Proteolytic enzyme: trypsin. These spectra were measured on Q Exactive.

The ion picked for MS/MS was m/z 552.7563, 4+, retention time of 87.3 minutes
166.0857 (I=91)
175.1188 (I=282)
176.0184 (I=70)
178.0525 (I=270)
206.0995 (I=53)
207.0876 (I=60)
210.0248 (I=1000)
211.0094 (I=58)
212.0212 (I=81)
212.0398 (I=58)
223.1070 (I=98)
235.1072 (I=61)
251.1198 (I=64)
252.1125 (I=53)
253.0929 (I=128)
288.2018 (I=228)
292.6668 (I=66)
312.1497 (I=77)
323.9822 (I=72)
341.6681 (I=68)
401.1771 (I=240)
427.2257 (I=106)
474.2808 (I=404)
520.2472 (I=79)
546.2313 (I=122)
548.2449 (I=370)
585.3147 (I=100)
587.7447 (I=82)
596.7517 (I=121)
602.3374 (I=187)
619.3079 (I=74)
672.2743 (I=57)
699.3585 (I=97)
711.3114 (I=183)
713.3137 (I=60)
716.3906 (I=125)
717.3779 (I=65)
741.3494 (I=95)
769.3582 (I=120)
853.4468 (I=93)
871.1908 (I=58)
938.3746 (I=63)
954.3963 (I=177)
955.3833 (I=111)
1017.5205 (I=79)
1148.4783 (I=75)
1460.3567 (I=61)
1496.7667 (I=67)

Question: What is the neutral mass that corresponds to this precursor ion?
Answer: 2206.996 Da, where the mass equals 4 times (m/z − 1.00728).

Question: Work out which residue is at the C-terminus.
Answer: It is arginine (R).

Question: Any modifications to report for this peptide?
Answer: The answer is no.

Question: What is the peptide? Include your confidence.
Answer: ERDFYQDHTYHNQWIR [very strong]

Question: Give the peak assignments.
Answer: y1+ (175.1188), internal-DH (253.0929), y2+ (288.2018), b3+ (401.1771), y6++ (427.2257), y3+ (474.2808), a4+ (520.2472), b8++ (546.2313), b4+ (548.2449), y4-NH3+ (585.3147), b9-H2O++ (587.7447), b9++ (596.7517), y4+ (602.3374), y5-NH3+ (699.3585), b5+ (711.3114), y5+ (716.3906), y6+ (853.4468), b7+ (954.3963)

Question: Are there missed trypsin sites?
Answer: missed=1; after R2.

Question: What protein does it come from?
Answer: Uncharacterized protein (C4B63_11g81, A0A2V2VQK2, Trypanosoma cruzi), residues 67 to 82; number of other genes with the same peptide: 3.